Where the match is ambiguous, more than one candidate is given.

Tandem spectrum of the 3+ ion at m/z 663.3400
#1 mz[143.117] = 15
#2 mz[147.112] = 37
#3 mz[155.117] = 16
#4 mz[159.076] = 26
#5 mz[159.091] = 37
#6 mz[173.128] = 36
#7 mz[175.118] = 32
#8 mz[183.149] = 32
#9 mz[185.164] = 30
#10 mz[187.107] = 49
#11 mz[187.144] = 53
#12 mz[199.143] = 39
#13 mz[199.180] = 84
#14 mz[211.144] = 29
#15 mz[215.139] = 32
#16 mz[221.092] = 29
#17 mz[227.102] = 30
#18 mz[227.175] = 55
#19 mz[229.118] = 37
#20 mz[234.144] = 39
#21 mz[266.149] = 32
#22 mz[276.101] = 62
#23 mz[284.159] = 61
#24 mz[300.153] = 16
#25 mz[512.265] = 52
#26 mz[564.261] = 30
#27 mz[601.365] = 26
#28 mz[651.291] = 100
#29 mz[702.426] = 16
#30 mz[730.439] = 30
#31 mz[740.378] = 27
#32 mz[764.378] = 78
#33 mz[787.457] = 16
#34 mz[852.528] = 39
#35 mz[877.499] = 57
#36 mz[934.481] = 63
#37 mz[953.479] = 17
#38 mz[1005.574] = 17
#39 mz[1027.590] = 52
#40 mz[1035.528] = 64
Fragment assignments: y_1 = 147.112; y_2 = 234.144; y_5 = 564.261; y_6 = 651.291; y_7 = 764.378; y_9 = 934.481; y_10 = 1035.528; b_2 = 284.159; b_4 = 512.265; b_6 = 740.378; b_2-H2O = 266.149
Best candidate: (+42.01)-LQVELDNVTGLLSQSDSK (0.90)
Molecular formula: C84H142N22O33
Calculated monoisotopic mass: 1987.0110 Da
Backbone bonds with an ion: 10 of 17
Source protein: Myosin-9 (MYH9, P35579)
Position in protein: 1278-1295
Precursor neutral mass: 1986.998 Da
Order not shown by the fragments: L1-Q2, V3-E4, L5-D6, N7-V8, G10-L11, Q14-D16

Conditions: Material from Homo sapiens was analysed. The sample: material: cultured cells; medium: RPMI 1640 with 10% fetal calf serum. Proteins were proteolysed with trypsin. Ions fragmented via HCD.